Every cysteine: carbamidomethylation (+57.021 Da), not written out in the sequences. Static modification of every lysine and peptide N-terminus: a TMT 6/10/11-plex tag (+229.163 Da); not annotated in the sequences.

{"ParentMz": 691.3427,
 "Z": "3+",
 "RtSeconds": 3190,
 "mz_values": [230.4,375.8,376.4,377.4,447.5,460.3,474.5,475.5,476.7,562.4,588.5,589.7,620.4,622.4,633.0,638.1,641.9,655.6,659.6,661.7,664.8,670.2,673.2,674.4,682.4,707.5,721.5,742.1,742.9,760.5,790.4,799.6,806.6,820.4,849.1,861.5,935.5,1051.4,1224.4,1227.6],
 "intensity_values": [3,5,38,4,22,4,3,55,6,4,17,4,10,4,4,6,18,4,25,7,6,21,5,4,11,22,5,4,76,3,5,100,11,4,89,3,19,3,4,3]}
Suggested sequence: DM(+15.99)QPSM(+15.99)ESDMALVK
Confidence: 55%
Alternative assignments: DM(+15.99)QPSMESDM(+15.99)ALVK 30%; DMQPSM(+15.99)ESDM(+15.99)ALVK 5%
Source protein: Microtubule-associated protein 4 (MAP4, P27816)
Fragment annotation for the first candidate: 376.4 is y1 | 377.4 is y1 isotope | 475.5 is y2 | 476.7 is y2 isotope | 588.5 is y3 | 620.4 is b3 | 633.0 is b9-H2O++ | 641.9 is b9++ | 659.6 is y4 | 670.2 is y10-NH3++ | 707.5 is b10++ | 742.9 is b11++ | 799.6 is b12++ | 849.1 is b13++

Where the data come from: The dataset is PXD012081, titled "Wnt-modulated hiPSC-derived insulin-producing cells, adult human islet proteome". The sample is from Homo sapiens. Experimental condition: run type: fraction series; material: hiPSC-derived pancreatic endocrine cells and adult pancreatic islets (mixed in TMT pool); extract: basic pH reversed-phase peptide fraction. The proteins had been digested by trypsin. Tandem mass spectra were obtained on Orbitrap Fusion by means of CID fragmentation. Expect fragment mass errors of up to 0.5 m/z.